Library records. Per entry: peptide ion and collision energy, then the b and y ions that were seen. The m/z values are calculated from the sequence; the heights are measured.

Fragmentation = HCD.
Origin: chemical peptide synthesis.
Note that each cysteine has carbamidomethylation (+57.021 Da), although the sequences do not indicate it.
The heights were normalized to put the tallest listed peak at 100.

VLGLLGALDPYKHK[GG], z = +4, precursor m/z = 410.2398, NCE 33
	"213.160","30" b2+
	"261.156","20" y1+
	"270.181","64" b3+
	"345.190","2" y4++
	"383.265","17" b4+
	"393.716","100" y5++
	"398.215","48" y2+
	"451.230","23" y6++
	"496.349","2" b5+
	"507.772","10" y7++
	"526.310","21" y3+
	"543.291","17" y8++
	"553.371","3" b6+
	"571.801","35" y9++
	"624.408","3" b7+
	"628.343","12" y10++
	"684.885","1" y11++
	"689.373","23" y4+
	"713.396","3" y12++
	"786.426","83" y5+
	"901.453","21" y6+
	"1014.537","6" y7+
	"1085.574","2" y8+
	"1142.595","3" y9+

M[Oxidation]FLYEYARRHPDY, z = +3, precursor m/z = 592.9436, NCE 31
	"182.081","2" y1+
	"295.111","15" b2+
	"394.161","6" y3+
	"408.195","11" b3+
	"457.733","2" y7++
	"531.220","2" y4+
	"539.265","14" y8++
	"603.786","31" y9++
	"623.805","1" b9++
	"685.318","100" y10++
	"741.860","99" y11++
	"815.394","32" y12++

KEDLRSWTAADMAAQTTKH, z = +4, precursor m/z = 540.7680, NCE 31
	"156.077","44" y1+
	"243.637","4" y4++
	"258.145","1" b2+
	"284.172","6" y2+
	"307.666","5" y5++
	"343.185","14" y6++
	"373.172","7" b3+
	"378.704","6" y7++
	"385.219","7" y3+
	"444.224","5" y8++
	"486.267","26" y4+
	"508.762","4" b8++
	"537.256","9" y10++
	"544.280","10" b9++
	"572.774","2" y11++
	"579.799","10" b10++
	"596.633","7" y16+++
	"614.326","15" y5+
	"623.298","2" y12++
	"634.976","3" y17+++
	"637.312","100" b11++
	"677.990","6" y18+++
	"685.363","22" y6+
	"702.832","29" b12++
	"738.351","20" b13++
	"756.400","9" y7+
	"773.870","5" b14++
	"888.423","2" b16++
	"1016.481","2" y18++
	"1273.617","3" b11+

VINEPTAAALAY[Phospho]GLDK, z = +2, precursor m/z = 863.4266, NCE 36
	"147.113","14" y1+
	"213.160","83" b2+
	"262.140","23" y2+
	"327.203","99" b3+
	"375.224","7" y3+
	"432.245","52" y4+
	"456.245","17" b4+
	"635.808","14" y12++
	"675.275","80" y5+
	"746.312","100" y6+
	"859.396","68" y7+
	"930.433","78" y8+
	"1001.470","54" y9+
	"1072.507","41" y10+
	"1173.555","27" y11+
	"1270.608","86" y12+
	"1399.651","2" y13+
	"1513.693","4" y14+